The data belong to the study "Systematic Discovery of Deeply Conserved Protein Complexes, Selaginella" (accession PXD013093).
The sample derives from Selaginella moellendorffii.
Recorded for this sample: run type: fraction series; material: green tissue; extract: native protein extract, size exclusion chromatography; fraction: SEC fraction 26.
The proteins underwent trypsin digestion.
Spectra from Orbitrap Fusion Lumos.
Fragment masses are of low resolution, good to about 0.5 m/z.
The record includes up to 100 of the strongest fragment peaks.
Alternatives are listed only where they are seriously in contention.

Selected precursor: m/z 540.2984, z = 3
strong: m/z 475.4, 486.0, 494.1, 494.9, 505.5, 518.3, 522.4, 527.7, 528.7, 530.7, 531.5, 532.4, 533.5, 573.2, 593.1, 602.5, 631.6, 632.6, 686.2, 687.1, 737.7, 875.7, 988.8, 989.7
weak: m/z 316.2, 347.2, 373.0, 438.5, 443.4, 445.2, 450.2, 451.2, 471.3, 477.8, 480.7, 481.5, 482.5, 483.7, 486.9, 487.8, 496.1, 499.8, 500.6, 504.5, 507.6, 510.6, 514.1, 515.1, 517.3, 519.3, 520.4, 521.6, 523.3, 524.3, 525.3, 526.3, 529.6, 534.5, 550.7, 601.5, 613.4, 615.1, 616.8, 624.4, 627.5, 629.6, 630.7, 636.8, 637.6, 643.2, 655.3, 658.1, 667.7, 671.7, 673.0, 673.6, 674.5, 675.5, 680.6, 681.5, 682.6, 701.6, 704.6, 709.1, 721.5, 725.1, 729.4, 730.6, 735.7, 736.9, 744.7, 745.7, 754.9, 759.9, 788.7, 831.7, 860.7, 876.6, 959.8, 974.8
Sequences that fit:
1. KQADIDGFLVGGASLK, almost certain
Modified residues: none; Precursor mass error: +0.5 ppm; Explained intensity: 31%; Cleavages seen: 6 of 15; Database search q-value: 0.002; Cleavage: one end was not made by the enzyme
Annotated peaks: 532.4 y6+ or y11++, 494.9 b9++, 631.6 y7+, 475.4 y5+, 573.2 b11++, 875.7 b8+, 632.6 y7+ isotope, 988.8 b9+, 744.7 y8+, 680.6 b14++, 438.5 b8++, 373.0 y8++, 876.6 b8+ isotope, 601.5 b12++, 443.4 b4+, 745.7 y8+ isotope